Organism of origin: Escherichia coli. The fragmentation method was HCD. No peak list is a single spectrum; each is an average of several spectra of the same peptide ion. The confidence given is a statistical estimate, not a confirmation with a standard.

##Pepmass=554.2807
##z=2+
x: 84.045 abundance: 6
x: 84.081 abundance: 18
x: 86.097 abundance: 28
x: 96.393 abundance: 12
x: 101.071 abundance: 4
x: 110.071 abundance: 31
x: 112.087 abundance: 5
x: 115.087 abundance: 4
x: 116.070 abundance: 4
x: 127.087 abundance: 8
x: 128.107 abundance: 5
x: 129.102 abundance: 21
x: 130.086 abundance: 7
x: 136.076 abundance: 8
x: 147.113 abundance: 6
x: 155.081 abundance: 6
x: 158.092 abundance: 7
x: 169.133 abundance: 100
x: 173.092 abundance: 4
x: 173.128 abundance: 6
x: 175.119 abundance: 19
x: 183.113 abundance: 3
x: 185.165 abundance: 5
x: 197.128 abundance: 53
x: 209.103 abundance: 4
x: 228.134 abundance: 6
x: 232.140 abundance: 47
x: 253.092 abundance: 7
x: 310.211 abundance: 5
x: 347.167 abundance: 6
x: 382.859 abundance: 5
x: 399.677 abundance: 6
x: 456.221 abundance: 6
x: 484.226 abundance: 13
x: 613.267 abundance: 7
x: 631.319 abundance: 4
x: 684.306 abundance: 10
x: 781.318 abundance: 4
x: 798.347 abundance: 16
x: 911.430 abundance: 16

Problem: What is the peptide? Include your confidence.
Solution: PVINAEHDGR
Conf.: 99%
Alternative assignments: nothing close

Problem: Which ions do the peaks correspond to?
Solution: 84.045 -> Imm-E-H2O, 86.097 -> Imm-L/I, 110.071 -> Imm-H, 112.087 -> Imm-R-NH3, 158.092 -> y1-NH3, 169.133 -> a2, 175.119 -> y1, 197.128 -> b2, 228.134 -> int(IN), 232.140 -> y2, 253.092 -> int(HD), 310.211 -> b3, 347.167 -> y3, 399.677 -> y7²⁺, 456.221 -> y8²⁺, 484.226 -> y4, 613.267 -> y5, 684.306 -> y6, 781.318 -> y7-NH3, 798.347 -> y7, 911.430 -> y8

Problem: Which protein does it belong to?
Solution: Cyclic di-GMP binding protein BcsE (bcsE, P37657), residues 494 to 503.

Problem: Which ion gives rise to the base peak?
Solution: Peak m/z 169.133 -> a2: the first 2 residues (PV), charge 1+, minus CO.

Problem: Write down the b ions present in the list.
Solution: b2 and b3.

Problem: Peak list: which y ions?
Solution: y1, y2, y3, y4, y5, y6, y7 and y8.